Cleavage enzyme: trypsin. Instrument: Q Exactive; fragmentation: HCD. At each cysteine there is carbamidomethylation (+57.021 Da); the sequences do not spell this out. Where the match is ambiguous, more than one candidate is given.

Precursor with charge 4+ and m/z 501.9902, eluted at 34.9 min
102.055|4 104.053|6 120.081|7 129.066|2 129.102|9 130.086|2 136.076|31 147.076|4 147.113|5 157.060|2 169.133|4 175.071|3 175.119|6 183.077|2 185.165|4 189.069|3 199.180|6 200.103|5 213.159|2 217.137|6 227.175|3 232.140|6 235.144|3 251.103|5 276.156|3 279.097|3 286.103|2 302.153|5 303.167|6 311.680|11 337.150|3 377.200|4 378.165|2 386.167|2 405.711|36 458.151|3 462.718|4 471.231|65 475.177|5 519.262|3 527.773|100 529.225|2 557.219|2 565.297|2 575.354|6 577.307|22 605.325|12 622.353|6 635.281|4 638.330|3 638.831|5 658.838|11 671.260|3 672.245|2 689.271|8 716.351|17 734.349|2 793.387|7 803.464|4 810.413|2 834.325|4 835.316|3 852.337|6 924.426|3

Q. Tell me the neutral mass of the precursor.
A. Result 2003.932 Da; calc: (m/z − 1.00728) × 4.

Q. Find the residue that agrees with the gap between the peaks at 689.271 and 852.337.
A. Gap 163.066: tyrosine (Y), residue mass 163.063.

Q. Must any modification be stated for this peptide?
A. No.

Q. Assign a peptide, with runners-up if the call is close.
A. SSENGVDYVIMGMPHRGR
Confidence in the match: almost certain, 99%

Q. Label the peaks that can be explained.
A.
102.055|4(Imm-E) 104.053|6(Imm-M) 120.081|7(n/a) 129.066|2(n/a) 129.102|9(n/a) 130.086|2(y3+++) 136.076|31(Imm-Y) 147.076|4(a2+) 147.113|5(n/a) 157.060|2(b2-H2O+) 169.133|4(n/a) 175.071|3(b2+) 175.119|6(y1+) 183.077|2(n/a) 185.165|4(int VI-CO) 189.069|3(int MG) 199.180|6(n/a) 200.103|5(n/a) 213.159|2(int VI) 217.137|6(n/a) 227.175|3(n/a) 232.140|6(y2+) 235.144|3(n/a) 251.103|5(int DY-CO) 276.156|3(n/a) 279.097|3(int DY) 286.103|2(b3-H2O+) 302.153|5(int IMG) 303.167|6(y5-NH3++) 311.680|11(y5++) 337.150|3(n/a) 377.200|4(y6++) 378.165|2(int VDY) 386.167|2(int NGVD) 405.711|36(y7++) 458.151|3(b5-NH3+) 462.718|4(y8-NH3++) 471.231|65(y8++) 475.177|5(b5+) 519.262|3(y9-NH3++) 527.773|100(y9++) 529.225|2(n/a) 557.219|2(b6-NH3+) 565.297|2(n/a) 575.354|6(n/a) 577.307|22(y10++) 605.325|12(y5-NH3+) 622.353|6(y5+) 635.281|4(n/a) 638.330|3(n/a) 638.831|5(n/a) 658.838|11(y11++) 671.260|3(b7-H2O+) 672.245|2(b7-NH3+) 689.271|8(b7+) 716.351|17(y12++) 734.349|2(n/a) 793.387|7(y7-NH3+) 803.464|4(n/a) 810.413|2(y7+) 834.325|4(b8-H2O+) 835.316|3(b8-NH3+) 852.337|6(b8+) 924.426|3(y8-NH3+)

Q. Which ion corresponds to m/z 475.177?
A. m/z 475.177 is labelled b5+, which refers to the first 5 residues (SSENG), charge 1+.